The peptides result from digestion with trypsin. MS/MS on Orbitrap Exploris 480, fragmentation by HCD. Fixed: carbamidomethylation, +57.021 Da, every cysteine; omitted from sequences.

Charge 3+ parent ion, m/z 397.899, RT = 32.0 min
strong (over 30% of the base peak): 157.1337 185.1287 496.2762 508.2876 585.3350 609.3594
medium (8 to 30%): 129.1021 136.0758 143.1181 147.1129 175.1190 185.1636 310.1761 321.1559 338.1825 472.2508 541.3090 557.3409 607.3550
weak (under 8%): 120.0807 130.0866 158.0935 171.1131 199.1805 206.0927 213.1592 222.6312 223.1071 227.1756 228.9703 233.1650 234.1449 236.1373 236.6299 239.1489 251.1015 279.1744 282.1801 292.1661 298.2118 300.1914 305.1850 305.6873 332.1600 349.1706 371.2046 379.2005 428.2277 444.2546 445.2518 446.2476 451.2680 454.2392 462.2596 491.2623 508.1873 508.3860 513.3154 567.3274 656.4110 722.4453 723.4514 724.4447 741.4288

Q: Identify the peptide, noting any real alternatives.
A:
- VRDTLVGIYR - 0.99

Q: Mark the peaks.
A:
120.0807  b(2)-NH3^2+
136.0758  imm Y
158.0935  y(1)-NH3
175.1190  y(1)
236.6299  b(4)^2+
239.1489  b(2)-NH3
321.1559  y(2)-NH3
338.1825  y(2)
371.2046  b(3)
444.2546  a(4)
451.2680  y(3)
454.2392  b(4)-H2O
472.2508  b(4)
491.2623  y(4)-NH3
508.2876  y(4)
557.3409  a(5)
567.3274  b(5)-H2O
585.3350  b(5)
607.3550  y(5)
741.4288  b(7)

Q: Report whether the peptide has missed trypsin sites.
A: It contains 1, located after R2.